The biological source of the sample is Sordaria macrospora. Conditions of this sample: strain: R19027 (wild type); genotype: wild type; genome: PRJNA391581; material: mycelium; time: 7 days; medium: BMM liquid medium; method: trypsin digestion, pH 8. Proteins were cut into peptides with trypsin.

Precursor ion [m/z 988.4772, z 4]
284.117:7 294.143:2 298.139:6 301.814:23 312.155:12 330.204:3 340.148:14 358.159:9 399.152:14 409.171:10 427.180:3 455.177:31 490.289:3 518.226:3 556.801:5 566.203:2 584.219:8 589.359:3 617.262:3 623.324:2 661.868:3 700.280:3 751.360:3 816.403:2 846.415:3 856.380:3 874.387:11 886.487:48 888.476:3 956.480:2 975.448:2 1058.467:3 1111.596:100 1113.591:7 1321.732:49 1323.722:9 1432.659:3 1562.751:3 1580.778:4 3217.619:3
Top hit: (-17.03)-QDIDEPADDFATGVTTQVESLGVEEPLPQPAEVEITK
Probability: 60%
Other candidates: none of these (prob. 40%)
Neutral mass: 3949.880 Da
Ions assigned:
298.139,internal EPA
312.155,a3
340.148,b3
358.159,internal IDE
399.152,internal PADD
427.180,a4
455.177,b4
490.289,y4
566.203,b5-18
584.219,b5
589.359,y5
886.487,y8
1111.596,y10
1321.732,y12